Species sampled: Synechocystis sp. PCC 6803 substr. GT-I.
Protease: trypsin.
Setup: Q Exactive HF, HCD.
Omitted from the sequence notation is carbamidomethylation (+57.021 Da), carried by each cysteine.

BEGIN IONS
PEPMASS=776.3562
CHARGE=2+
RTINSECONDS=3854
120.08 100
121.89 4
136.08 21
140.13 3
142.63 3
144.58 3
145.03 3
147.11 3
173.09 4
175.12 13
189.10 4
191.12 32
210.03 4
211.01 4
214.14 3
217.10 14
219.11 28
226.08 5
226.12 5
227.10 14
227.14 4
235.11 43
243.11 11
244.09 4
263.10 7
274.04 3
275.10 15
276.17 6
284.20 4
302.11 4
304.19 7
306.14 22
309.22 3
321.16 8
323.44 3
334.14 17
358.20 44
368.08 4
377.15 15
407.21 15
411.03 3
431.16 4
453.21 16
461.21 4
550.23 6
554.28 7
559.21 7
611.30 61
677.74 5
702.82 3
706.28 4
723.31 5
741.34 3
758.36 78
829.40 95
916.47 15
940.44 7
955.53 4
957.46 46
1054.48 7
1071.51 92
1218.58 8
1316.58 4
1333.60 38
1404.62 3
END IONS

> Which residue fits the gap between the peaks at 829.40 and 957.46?
The match is glutamine (Q): gap 128.06, residue mass 128.06.

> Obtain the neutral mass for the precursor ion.
Result 1550.698 Da; calc: (m/z − 1.00728) × 2.

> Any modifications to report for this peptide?
Yes, list deamidation on N3.

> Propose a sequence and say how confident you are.
FAN[+0.9840]FNQAFGFMTR
How sure: confident
Next best: nothing close

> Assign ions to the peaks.
120.08  Imm-F
829.40  y7
1071.51  y9
758.36  y6
611.30  y5
957.46  y8
235.11  int N[+0.9840]F-28
1333.60  y11
191.12  a2
219.11  b2
306.14  a3
334.14  b3
407.21  y3
377.15  int N[+0.9840]FN
175.12  y1
243.11  int NQ
1218.58  y10
940.44  y8-17
263.10  int N[+0.9840]F
554.28  y4
1054.48  y9-17
276.17  y2
723.31  b6
1316.58  y11-17
461.21  int FNQA
706.28  b6-17
702.82  y12^2
741.34  y6-17

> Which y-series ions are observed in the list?
y1, y2, y3, y4, y5, y6, y7, y8, y9, y10, y11 and y12.

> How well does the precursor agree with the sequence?
Compared with the calculated m/z (776.3561), the error amounts to +0.1 ppm.